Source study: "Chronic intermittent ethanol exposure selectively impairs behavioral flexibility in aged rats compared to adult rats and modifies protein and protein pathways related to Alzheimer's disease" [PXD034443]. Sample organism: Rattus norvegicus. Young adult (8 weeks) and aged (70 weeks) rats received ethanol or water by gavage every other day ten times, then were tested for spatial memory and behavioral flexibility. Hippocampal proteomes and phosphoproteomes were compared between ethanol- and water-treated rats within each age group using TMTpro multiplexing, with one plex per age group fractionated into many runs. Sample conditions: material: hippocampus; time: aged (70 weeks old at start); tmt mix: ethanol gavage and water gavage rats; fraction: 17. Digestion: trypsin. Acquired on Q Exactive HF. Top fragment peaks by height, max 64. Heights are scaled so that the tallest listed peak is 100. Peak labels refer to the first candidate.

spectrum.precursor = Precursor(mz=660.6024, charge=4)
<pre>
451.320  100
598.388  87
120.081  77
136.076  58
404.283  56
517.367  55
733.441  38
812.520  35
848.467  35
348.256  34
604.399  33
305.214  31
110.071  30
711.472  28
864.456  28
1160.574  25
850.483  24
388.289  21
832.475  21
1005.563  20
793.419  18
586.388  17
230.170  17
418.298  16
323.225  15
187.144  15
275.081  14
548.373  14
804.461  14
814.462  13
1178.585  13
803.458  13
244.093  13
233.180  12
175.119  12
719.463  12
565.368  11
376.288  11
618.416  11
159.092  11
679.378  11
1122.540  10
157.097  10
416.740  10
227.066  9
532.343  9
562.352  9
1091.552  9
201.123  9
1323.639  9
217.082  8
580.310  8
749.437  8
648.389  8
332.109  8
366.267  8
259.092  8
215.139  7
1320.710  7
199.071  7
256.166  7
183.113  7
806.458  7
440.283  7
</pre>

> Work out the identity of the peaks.
y1 +K[TMTpro] (451.320), y2 +F (598.388), y3 +L (711.472), y4 +T (812.520), b1 +[TMTpro]-V (404.283), b2 +L (517.367), b3 +S (604.399), b4 +E (733.441), b5 +D (848.467), b7 +QD (1091.552), b8 +S (1178.585), b3-H2O (586.388), b8-H2O (1160.574), b9-H2O (1323.639), a1 (376.288), internal-LS-H2O (183.113), internal-TL-CO (187.144), internal-SE-H2O (199.071), internal-LS (201.123), internal-TL (215.139), internal-SE (217.082), internal-DQ (244.093), internal-C[Carbamidomethyl]N (275.081), internal-SED (332.109), F immonium (120.081), Y immonium (136.076), whole tag (305.214)

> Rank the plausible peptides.
[TMTpro]-VLSEDQDSYLC[Carbamidomethyl]NVTLFK[TMTpro], probability 99%

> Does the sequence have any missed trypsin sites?
Missed sites: 0.

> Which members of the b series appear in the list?
b1, b2, b3, b4, b5, b7 and b8.

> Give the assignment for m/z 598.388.
Identity of m/z 598.388: y2 - the last 2 residues (FK), charge 1+.